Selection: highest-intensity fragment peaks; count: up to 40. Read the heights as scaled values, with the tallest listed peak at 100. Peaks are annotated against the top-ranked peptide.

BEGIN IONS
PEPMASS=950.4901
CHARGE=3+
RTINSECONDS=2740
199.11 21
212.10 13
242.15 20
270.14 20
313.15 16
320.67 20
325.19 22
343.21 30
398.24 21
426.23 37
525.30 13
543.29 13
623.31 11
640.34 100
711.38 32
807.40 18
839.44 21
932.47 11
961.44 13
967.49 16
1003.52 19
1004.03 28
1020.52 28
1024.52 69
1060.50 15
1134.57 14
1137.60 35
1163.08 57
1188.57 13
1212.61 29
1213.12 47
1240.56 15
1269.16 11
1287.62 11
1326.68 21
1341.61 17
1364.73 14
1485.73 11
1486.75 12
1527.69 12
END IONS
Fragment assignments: 199.11 -> b(2), 212.10 -> int PN, 313.15 -> b(3), 320.67 -> y(6)^2, 325.19 -> int PNL, 398.24 -> a(4), 426.23 -> b(4), 525.30 -> b(5), 543.29 -> y(5), 623.31 -> y(6)-NH3, 640.34 -> y(6), 711.38 -> y(7), 807.40 -> b(14)^2, 839.44 -> y(8), 967.49 -> y(10), 1003.52 -> y(19)^2, 1004.03 -> y(19)^2 13C, 1024.52 -> y(11), 1134.57 -> y(21)^2, 1137.60 -> y(12), 1163.08 -> y(22)^2, 1212.61 -> y(23)^2, 1213.12 -> y(23)^2 13C, 1269.16 -> y(24)^2, 1364.73 -> y(14), 1485.73 -> b(13), 1486.75 -> b(13) 13C
Call: TPNLVGFDQRELDQVLGGAQAPPPSSR
ID confidence: 99%
Other possibilities: n/a
Elemental formula: C123H197N37O41; Monoisotopic mass: 2848.4468 Da; Precursor error: +0.6 ppm; Intensity explained: 76%; Bond coverage: 15 of 26; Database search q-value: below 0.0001

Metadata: Organism(s): Thermochaetoides thermophila. Sample details: material: purified mitochondrial complex I. Protein digestion was performed with trypsin. Acquired on Orbitrap Fusion Lumos with HCD.